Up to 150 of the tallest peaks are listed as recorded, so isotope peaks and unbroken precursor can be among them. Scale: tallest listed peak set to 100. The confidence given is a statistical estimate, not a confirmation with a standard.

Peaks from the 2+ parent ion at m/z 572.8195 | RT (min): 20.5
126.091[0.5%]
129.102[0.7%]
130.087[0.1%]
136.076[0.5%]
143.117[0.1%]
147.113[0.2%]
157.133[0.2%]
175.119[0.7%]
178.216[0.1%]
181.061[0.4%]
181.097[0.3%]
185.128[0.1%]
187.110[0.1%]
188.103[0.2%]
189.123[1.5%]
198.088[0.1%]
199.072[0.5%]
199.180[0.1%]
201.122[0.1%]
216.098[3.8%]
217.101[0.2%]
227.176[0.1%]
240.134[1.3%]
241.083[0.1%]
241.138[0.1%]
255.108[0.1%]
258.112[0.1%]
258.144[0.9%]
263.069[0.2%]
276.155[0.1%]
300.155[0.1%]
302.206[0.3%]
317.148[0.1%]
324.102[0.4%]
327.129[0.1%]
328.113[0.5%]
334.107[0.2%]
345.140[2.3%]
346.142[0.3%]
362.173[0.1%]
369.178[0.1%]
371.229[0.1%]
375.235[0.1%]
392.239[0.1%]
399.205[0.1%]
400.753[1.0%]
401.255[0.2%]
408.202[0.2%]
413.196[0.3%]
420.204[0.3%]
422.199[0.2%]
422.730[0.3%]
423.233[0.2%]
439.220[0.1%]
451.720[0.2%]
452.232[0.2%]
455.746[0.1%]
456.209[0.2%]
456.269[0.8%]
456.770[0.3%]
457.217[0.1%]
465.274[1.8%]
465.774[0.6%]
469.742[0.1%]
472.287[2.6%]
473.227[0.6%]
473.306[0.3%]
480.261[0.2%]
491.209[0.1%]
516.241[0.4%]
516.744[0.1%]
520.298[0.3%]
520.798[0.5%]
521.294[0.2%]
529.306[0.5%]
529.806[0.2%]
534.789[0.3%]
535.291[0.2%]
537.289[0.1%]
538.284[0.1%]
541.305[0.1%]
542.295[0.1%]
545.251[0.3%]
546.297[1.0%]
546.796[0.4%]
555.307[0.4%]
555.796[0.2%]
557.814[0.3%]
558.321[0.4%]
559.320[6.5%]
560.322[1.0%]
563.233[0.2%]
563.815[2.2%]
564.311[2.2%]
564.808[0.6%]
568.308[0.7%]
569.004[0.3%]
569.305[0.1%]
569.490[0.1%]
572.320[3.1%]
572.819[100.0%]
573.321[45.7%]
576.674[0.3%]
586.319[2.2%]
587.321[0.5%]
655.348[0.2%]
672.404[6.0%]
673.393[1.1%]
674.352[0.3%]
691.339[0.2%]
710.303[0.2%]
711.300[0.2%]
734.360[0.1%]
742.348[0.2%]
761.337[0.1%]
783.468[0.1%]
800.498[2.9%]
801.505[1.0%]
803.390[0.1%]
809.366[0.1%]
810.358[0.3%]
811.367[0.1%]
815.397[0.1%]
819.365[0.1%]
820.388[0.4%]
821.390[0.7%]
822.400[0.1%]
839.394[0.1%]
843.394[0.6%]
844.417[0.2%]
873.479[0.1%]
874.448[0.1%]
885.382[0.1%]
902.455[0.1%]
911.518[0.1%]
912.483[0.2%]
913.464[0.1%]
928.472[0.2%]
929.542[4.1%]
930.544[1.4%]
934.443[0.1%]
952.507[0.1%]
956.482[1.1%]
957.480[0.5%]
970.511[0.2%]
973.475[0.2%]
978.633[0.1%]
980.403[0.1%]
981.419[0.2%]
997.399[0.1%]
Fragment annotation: 572.819 parent++, 573.321 parent++ iso1, 559.320 y(5), 672.404 y(6), 929.542 y(8), 216.098 b(2), 800.498 y(7), 472.287 y(4), 345.140 b(3), 563.815 parent-H2O++, 564.311 parent-H2O++ iso1, 586.319 b(5), 465.274 y(8)++, 930.544 y(8) iso1, 240.134 internal-EK-H2O, 801.505 y(7) iso1, 400.753 y(7)++, 560.322 y(5) iso1, 258.144 internal-EK, 456.269 y(8)-H2O++, 175.119 y(1), 568.308 b(5)-H2O, 465.774 y(8)++ iso1, 564.808 parent-H2O++ iso2, 529.306 y(9)++, 199.072 b(2)-NH3, 328.113 b(3)-NH3, 587.321 b(5) iso1, 558.321 a(5), 520.298 y(9)-H2O++, 456.770 y(8)-H2O++ iso1, 346.142 b(3) iso1, 970.511 b(9), 529.806 y(9)++ iso1, 401.255 y(7)++ iso1, 217.101 b(2) iso1, 188.103 a(2), 456.209 b(4)-NH3, 371.229 internal-EKL, 392.239 y(7)-NH3++, 327.129 b(3)-H2O, 241.138 internal-EK-H2O iso1, 375.235 y(3), 317.148 a(3), 198.088 b(2)-H2O, 542.295 y(5)-NH3, 541.305 y(5)-H2O, 201.122 internal-LS, 783.468 y(7)-NH3, 952.507 b(9)-H2O
Matches:
1. SQEKLSPSLR (high, 99%)
Molecular formula: C48H85N15O17; Calculated mass: 1143.6248 Da; Error: -0.3 ppm; Explained intensity: 88%; Cleavages seen: 8 of 9; Residues the ladder does not order: S8-L9

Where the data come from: Sample conditions: run type: standard. Fragmentation type: HCD. Sample: chemically synthesised peptides.